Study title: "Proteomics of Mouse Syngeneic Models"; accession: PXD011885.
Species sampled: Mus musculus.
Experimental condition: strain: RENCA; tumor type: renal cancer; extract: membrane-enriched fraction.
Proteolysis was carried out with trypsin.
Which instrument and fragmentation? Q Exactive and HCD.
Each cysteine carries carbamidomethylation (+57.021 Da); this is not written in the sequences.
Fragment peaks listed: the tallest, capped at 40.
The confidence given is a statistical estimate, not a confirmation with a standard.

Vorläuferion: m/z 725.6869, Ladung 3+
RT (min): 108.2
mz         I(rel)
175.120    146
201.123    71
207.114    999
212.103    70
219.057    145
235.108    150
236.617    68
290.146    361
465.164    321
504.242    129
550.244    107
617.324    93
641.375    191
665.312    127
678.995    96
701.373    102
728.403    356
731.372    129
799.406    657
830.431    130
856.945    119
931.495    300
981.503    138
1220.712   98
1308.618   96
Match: SFDDIPNYELNHLIVDDR - strong
Molecular formula: C96H143N25O33
Precursor mass error: +5.0 ppm
Explained intensity: 59%
Backbone bonds with an ion: 8 of 17
Protein: Carbohydrate sulfotransferase 12 (Chst12, Q99LL3)
Location: 150-167
Organism: Mus musculus
Order not shown by the fragments: S1-F2, P6-L10, N11-L13, V15-D16
Labelled peaks:
175.120 y1
290.146 y2
504.242 y4
617.324 y5
981.503 y8
799.406 y13^2
235.108 b2
465.164 b4
207.114 a2
212.103 internal PN